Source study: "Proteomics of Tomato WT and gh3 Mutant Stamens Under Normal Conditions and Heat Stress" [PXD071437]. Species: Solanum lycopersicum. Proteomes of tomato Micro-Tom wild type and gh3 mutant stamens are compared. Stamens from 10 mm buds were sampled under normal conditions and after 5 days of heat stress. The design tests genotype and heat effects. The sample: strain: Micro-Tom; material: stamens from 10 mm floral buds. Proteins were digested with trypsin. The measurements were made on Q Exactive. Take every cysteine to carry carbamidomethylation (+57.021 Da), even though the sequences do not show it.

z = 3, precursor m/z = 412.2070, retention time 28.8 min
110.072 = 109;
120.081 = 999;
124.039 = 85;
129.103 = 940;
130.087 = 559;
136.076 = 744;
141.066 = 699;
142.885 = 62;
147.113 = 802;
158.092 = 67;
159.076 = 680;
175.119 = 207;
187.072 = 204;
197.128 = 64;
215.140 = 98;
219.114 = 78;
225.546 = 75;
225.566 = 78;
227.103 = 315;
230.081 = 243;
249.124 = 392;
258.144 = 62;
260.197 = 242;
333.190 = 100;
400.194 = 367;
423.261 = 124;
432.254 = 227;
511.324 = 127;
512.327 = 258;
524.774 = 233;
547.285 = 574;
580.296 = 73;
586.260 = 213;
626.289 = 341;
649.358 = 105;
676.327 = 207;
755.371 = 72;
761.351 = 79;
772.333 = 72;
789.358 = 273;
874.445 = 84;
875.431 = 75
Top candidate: GEQRDPEYLK (prob. 99%)
Modifications: none
Elemental formula: C53H83N15O19
Precursor mass error: +0.2 ppm
Matched intensity: 46%
Bonds covered: 5 of 9
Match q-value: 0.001
Protein match: glutathione transferase (LOC101248052, A0A3Q7EQY6)
Taxon: Solanum lycopersicum
Observed mass: 1233.599 Da
Order taken from the database: G1-E2, Q3-D5, P6-E7
Explained peaks:
ion	m/z
y(1)-H2O	129.10
y(1)	147.11
immonium Y	136.08
a(2)	159.08
y(1)-NH3	130.09
int(QRD)	400.19
y(2)	260.20
y(8)²⁺	524.77
b(5)	586.26
b(2)	187.07
y(3)	423.26
y(5)	649.36
y(9)-H2O²⁺	580.30